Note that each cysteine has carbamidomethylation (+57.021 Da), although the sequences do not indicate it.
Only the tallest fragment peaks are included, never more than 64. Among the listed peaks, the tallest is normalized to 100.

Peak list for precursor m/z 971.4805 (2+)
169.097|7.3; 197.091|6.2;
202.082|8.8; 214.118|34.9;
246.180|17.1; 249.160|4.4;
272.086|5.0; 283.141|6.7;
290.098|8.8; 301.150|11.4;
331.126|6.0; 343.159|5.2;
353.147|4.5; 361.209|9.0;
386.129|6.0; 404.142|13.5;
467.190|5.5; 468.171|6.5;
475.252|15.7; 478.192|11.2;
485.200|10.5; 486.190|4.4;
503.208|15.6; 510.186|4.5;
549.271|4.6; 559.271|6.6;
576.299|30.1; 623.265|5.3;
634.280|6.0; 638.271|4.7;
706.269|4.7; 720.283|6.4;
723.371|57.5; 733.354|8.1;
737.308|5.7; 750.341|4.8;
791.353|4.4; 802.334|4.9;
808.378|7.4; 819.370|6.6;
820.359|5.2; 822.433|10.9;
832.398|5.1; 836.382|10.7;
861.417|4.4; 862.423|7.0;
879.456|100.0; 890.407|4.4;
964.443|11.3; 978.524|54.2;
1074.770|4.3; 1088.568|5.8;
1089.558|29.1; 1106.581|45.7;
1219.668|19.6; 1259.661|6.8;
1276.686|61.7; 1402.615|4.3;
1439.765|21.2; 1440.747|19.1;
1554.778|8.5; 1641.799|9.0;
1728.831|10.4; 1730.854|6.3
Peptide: VNSSDYGLQVGVFTNDVK (0.99)
Modified residues: none | Monoisotopic mass: 1940.9480 Da | Precursor mass error: -0.8 ppm | Share of listed intensity explained: 82% | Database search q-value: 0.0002 | Species: Aquifex aeolicus | Specificity: one end was not made by the enzyme
Peak identities:
169.097|7.3 = none; 197.091|6.2 = b2-NH3;
202.082|8.8 = int NS; 214.118|34.9 = b2;
246.180|17.1 = y2; 249.160|4.4 = none;
272.086|5.0 = int SSD-H2O; 283.141|6.7 = b3-H2O;
290.098|8.8 = int SSD; 301.150|11.4 = b3;
331.126|6.0 = int TND; 343.159|5.2 = none;
353.147|4.5 = none; 361.209|9.0 = y3;
386.129|6.0 = none; 404.142|13.5 = int NSSD;
467.190|5.5 = none; 468.171|6.5 = none;
475.252|15.7 = y4; 478.192|11.2 = int FTND;
485.200|10.5 = b5-H2O; 486.190|4.4 = b5-NH3;
503.208|15.6 = b5; 510.186|4.5 = none;
549.271|4.6 = none; 559.271|6.6 = y5-NH3;
576.299|30.1 = y5; 623.265|5.3 = none;
634.280|6.0 = none; 638.271|4.7 = none;
706.269|4.7 = b7-NH3; 720.283|6.4 = none;
723.371|57.5 = y6; 733.354|8.1 = none;
737.308|5.7 = none; 750.341|4.8 = none;
791.353|4.4 = none; 802.334|4.9 = none;
808.378|7.4 = a8; 819.370|6.6 = none;
820.359|5.2 = none; 822.433|10.9 = y7;
832.398|5.1 = none; 836.382|10.7 = b8;
861.417|4.4 = none; 862.423|7.0 = y8-NH3;
879.456|100.0 = y8; 890.407|4.4 = none;
964.443|11.3 = b9; 978.524|54.2 = y9;
1074.770|4.3 = none; 1088.568|5.8 = y10-H2O;
1089.558|29.1 = y10-NH3; 1106.581|45.7 = y10;
1219.668|19.6 = y11; 1259.661|6.8 = y12-NH3;
1276.686|61.7 = y12; 1402.615|4.3 = none;
1439.765|21.2 = y13; 1440.747|19.1 = none;
1554.778|8.5 = y14; 1641.799|9.0 = y15;
1728.831|10.4 = y16; 1730.854|6.3 = none

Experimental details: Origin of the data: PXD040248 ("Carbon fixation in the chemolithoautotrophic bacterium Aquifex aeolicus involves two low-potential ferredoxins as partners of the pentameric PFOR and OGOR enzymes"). The biological material was derived from Aquifex aeolicus. Sample details: strain: VF5; material: cells; medium: SME mineral medium with thiosulfate under H2/CO2; time: late exponential phase; extract: total protein extract (5% SDS), S-Trap digestion. Protein digestion was performed with trypsin. MS/MS on Q Exactive, fragmentation by HCD.